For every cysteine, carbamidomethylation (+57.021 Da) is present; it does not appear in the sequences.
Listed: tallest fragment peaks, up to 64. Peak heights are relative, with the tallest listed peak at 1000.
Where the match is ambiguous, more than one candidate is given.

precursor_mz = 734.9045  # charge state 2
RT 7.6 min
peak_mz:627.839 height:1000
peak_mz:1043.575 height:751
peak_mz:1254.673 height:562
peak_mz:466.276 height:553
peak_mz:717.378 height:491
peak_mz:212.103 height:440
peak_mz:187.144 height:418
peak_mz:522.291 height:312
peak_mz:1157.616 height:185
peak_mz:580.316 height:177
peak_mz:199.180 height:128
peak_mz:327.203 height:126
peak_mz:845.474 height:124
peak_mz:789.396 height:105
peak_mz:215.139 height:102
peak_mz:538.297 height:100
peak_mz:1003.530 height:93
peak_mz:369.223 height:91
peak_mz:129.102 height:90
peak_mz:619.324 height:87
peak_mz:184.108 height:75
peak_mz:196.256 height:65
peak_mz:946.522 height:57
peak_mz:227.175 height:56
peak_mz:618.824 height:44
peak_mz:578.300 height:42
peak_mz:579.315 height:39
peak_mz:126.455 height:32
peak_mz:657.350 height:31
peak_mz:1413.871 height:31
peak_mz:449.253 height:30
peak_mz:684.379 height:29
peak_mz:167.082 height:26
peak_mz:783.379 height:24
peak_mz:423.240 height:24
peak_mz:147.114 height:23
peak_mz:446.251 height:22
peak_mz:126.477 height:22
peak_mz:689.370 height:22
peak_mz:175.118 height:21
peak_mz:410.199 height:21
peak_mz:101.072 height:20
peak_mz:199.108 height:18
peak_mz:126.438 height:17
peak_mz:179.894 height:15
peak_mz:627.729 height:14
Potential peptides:
* TLPNPTKHNPPPR (99%)
Modifications: none
Error: -0.1 ppm
Cleavages seen: 11 of 12
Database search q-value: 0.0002
Source protein: ATP citrate synthase (acl2, A0A8S8ZNP2)
Residues: 29-41
Measured neutral mass: 1467.794 Da
Residues the ladder does not order: none
Identified fragments:
ion	m/z
y11^2	627.84
y9	1043.58
y11	1254.67
y4	466.28
y6	717.38
PN internal	212.10
a2	187.14
y9^2	522.29
y10	1157.62
y5	580.32
PTK internal	327.20
y7	845.47
b2	215.14
PNPTK internal	538.30
b9	1003.53
y3	369.22
y11-NH3^2	619.32
PN-CO internal	184.11
y8	946.52
PTKHN internal	578.30
y10^2	579.32
y4-NH3	449.25
y12^2	684.38
y7^2	423.24
y1	175.12
PT internal	199.11

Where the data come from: The specimen is from Sordaria macrospora. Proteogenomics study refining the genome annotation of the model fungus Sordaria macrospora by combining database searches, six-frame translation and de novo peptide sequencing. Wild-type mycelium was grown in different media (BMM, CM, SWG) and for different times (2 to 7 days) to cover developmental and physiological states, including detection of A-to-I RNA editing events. Cleaved with trypsin.